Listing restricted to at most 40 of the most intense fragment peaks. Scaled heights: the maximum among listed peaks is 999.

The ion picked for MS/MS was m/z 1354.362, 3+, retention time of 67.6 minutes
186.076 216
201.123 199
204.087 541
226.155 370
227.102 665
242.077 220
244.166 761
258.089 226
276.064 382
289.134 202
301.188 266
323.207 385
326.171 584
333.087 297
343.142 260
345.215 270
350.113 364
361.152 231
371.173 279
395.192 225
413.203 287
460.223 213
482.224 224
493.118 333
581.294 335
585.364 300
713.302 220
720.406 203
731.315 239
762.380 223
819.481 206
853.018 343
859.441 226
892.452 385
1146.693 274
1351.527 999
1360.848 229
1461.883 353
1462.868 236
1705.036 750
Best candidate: DC[Carbamidomethyl]GC[Carbamidomethyl]KPC[Carbamidomethyl]IC[Carbamidomethyl]TVPEVSSVFIFPPKPK[Carbamidomethyl]DVLTITLTPK [outside chance, 15%]; DC[Carbamidomethyl]GC[Carbamidomethyl]KPC[Carbamidomethyl]IC[Carbamidomethyl]TVPEVSSVFIFPPK[Carbamidomethyl]PKDVLTITLTPK [outside chance, 15%]
The doubt is over which residue is modified.
Assignments for the leading candidate: 244.166 [y2]; 345.215 [y3]; 1705.036 [y15]; 853.018 [y15^2+]; 276.064 [b2]; 333.087 [b3]; 493.118 [b4]; 1351.527 [b11]; 226.155 [y2-H2O]; 323.207 [int. PPK]; 326.171 [int. VPE]; 343.142 [int. C[Carbamidomethyl]TV-H2O]; 361.152 [int. C[Carbamidomethyl]TV]; 371.173 [int. PC[Carbamidomethyl]I]; 413.203 [int. PEVS]; 720.406 [int. PPKPK[Carbamidomethyl]D]

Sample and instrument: Digestion protease: trypsin. Setup: Q Exactive, HCD.